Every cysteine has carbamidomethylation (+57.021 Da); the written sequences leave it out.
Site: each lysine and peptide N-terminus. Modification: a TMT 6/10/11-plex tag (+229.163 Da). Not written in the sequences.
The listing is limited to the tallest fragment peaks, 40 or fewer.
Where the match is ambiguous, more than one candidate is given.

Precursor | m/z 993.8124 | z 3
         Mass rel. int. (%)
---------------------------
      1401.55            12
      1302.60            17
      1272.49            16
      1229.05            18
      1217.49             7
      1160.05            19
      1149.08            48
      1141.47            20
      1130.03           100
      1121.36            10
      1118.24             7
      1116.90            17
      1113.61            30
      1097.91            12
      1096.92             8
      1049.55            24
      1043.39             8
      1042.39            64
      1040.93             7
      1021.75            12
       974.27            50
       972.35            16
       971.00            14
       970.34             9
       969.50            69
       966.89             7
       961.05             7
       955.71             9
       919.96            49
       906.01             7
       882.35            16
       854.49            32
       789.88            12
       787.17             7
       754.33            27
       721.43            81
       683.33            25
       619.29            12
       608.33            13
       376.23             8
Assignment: HLGAIPPESGDFQEMVCQACM(ox)K
Match confidence: 99%
Runners-up: n/a
Elemental formula: C121[13C]8H205N31[15N]2O39S4; Error: -0.4 ppm; Matched intensity: 74%; Bond coverage: 11 of 21; Taxon: Homo sapiens; Measured neutral mass: 2978.415 Da
Identified fragments: {"376.23": "y1", "683.33": "y3", "754.33": "y4", "882.35": "y5", "1042.39": "y6", "1141.47": "y7", "1272.49": "y8", "1401.55": "y9", "1130.03": "y17++", "608.33": "b4", "721.43": "b5", "789.88": "b13++", "854.49": "b14++", "919.96": "b15++", "969.50": "b16++", "1049.55": "b17++", "1149.08": "b19++", "1229.05": "b20++", "1302.60": "b21++", "1113.61": "b18++ or b9-H2O", "1043.39": "y6 isotope"}

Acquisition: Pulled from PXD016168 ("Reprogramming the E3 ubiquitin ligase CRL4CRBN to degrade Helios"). The analysed material came from Homo sapiens. The sample: run type: fraction series; strain: Jurkat; material: cells; health: T-cell acute lymphoblastic leukemia cell line; time: 4 hours; tmt channels: vehicle (DMSO) x3, ALV1 1 µM, ALV2 1 µM; fraction: 1. Enzymatic digestion was performed using trypsin. MS2 spectra: CID, acquired on Orbitrap Fusion Lumos. Low-resolution MS/MS; allow 0.5 m/z on fragment masses.